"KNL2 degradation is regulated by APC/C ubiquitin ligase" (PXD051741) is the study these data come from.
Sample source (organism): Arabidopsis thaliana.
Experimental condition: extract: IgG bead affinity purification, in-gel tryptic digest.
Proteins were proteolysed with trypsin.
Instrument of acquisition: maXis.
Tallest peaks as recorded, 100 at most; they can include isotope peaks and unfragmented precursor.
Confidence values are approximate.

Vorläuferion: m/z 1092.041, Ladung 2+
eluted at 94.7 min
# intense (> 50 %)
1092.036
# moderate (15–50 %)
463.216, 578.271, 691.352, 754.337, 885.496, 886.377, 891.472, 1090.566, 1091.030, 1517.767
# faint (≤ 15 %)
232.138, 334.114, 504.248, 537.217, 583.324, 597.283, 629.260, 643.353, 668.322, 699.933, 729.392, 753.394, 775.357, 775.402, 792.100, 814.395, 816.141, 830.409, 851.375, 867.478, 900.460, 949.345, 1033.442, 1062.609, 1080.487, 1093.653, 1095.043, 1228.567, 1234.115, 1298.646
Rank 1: ALYDGFSMFFLSLLDASSAK
How sure: 0.90
Molecular formula: C102H151N21O30S
Monoisotopic mass: 2182.0656 Da
Explained intensity: 32%
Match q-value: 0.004
Observed mass: 2182.067 Da
Peak assignments: 463.216 b4, 578.271 y6, 691.352 y7, 754.337 b7, 891.472 y9, 1092.036 precursor++